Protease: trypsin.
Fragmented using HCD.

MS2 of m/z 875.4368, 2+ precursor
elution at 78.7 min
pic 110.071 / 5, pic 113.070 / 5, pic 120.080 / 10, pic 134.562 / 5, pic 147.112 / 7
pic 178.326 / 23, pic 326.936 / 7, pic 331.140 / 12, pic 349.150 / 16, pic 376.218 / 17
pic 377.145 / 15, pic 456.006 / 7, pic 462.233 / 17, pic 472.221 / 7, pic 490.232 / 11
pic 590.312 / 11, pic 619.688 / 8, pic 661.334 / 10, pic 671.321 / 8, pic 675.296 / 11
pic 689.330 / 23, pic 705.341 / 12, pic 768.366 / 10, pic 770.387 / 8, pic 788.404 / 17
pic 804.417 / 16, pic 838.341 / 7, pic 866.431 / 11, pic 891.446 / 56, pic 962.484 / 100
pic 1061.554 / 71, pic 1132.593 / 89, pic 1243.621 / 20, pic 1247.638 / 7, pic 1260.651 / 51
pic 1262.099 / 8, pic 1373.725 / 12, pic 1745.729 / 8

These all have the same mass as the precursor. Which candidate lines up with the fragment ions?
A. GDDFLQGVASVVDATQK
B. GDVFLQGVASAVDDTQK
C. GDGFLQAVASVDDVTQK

Chosen: C (GDGFLQAVASVDDVTQK). Matched b and y ions by option: 2 for A, 3 for B and 15 for C.

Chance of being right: 99%
Fragment assignments:
  120.080 imm. F
  147.112 y1
  349.150 a4
  376.218 y3
  377.145 b4
  462.233 a5
  472.221 b5-H2O
  490.232 b5
  590.312 y5
  661.334 a7
  671.321 b7-H2O
  689.330 b7
  705.341 y6
  770.387 b8-H2O
  788.404 b8
  804.417 y7
  866.431 precursor-H2O++
  891.446 y8
  962.484 y9
  1061.554 y10
  1132.593 y11
  1243.621 y12-NH3
  1260.651 y12
  1373.725 y13